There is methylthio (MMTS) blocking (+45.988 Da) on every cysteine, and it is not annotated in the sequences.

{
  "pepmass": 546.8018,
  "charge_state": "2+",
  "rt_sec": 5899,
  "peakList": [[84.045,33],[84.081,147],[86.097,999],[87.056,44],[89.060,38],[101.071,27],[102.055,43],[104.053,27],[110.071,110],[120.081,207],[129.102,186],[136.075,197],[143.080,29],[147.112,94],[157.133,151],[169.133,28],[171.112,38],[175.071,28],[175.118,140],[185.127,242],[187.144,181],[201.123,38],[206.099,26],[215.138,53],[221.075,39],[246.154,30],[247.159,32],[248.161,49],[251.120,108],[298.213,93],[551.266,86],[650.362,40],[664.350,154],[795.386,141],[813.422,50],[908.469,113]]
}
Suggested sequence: LALMLTSDTK
Probability correct: 0.99
Monoisotopic mass: 1091.5896 Da | Mass error: -0.5 ppm | Taxon: Saccharomyces cerevisiae | Observed mass: 1091.589 Da | Order not fixed by the main ion series: L1-A2, T6-D8
Assigned peaks: immonium K-NH3 at 84.08, immonium L/I at 86.10, immonium M at 104.05, y1-H2O at 129.10, y1 at 147.11, a2 at 157.13, b2 at 185.13, internal-LT-CO at 187.14, internal-LT at 215.14, y2 at 248.16, b3 at 298.21, y5 at 551.27, y6 at 664.35, y7 at 795.39, y8 at 908.47

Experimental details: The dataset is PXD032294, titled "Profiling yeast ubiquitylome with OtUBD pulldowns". The sample was taken from Saccharomyces cerevisiae. Experimental condition: material: whole cell lysate, affinity pulldown eluate; medium: YPD; time: mid-exponential phase. For digestion, trypsin was used. Data acquired on Q Exactive.